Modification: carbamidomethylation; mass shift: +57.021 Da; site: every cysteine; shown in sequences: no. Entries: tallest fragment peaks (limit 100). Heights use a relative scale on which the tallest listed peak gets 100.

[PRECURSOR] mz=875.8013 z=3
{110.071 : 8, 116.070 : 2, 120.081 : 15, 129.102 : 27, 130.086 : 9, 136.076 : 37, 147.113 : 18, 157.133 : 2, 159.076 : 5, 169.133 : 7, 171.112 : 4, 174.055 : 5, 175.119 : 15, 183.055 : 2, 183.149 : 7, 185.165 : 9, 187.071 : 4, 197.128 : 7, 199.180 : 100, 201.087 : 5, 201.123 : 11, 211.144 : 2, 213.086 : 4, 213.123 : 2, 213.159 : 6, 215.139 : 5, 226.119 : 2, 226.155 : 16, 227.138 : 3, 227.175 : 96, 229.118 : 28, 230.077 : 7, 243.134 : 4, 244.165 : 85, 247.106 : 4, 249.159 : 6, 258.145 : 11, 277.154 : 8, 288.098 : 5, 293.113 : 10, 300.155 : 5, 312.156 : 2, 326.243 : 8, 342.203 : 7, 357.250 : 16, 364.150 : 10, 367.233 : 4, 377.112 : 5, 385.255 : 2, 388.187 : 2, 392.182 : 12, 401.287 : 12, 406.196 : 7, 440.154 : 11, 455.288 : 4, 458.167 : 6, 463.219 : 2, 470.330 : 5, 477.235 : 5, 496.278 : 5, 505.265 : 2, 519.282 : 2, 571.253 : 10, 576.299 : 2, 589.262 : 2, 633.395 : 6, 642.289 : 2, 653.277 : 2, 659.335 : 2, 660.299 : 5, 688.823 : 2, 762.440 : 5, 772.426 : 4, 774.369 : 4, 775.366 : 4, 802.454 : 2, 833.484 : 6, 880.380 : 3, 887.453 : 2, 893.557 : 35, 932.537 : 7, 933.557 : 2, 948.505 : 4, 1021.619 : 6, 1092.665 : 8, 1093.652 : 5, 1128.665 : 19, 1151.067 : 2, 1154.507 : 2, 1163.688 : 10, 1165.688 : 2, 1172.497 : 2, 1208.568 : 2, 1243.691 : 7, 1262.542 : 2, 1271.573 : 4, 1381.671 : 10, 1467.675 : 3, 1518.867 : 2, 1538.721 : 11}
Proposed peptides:
  LLVEYIDNM(ox)FKDPVVAEYLLPK (near certain)
Elemental formula: C124H193N25O35S; Intensity explained: 72%; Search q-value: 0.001; Measured neutral mass: 2624.382 Da
Assignments: 199.180 a2, 227.175 b2, 244.165 y2, 136.076 imm Y, 229.118 internal VE, 129.102 y1-H2O, 1128.665 y10, 147.113 y1, 357.250 y3, 226.155 y2-H2O, 120.081 imm F, 392.182 internal VEY, 201.123 internal VE-CO, 293.113 internal EY, 364.150 internal AEY, 185.165 internal LV-CO, 130.086 y1-NH3, 277.154 internal YI, 326.243 b3, 342.203 internal LVE, 1243.691 y11, 230.077 internal DN, 932.537 y8, 169.133 internal PV-CO, 406.196 internal EYI, 197.128 internal PV, 183.149 internal LP-CO, 833.484 y7, 213.159 internal LV, 249.159 internal YI-CO, 633.395 y5, 496.278 internal PVVAE, 477.235 internal AEYL, 300.155 internal VAE, 762.440 y6, 470.330 y4, 377.112 internal DNM(ox), 201.087 internal AE, 171.112 internal VA, 455.288 b4, 367.233 internal PVVA, 213.086 internal DP, 227.138 y2-NH3, 505.265 internal LVEY, 211.144 internal LP, 463.219 internal VAEY, 312.156 internal DPV, 519.282 internal EYLL, 388.187 internal EYI-H2O, 659.335 internal PVVAEY, 1518.867 y13

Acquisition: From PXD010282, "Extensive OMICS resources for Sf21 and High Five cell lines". The study covers Spodoptera frugiperda and Trichoplusia ni. Sample conditions: strain: Sf21; material: cells; extract: tryptic peptides, high pH reversed-phase prefractionated; method: MaxQuant Andromeda peak list, HCD FTMS. Protease for the digest: trypsin. Note that fragments of known charge are reported as if singly charged.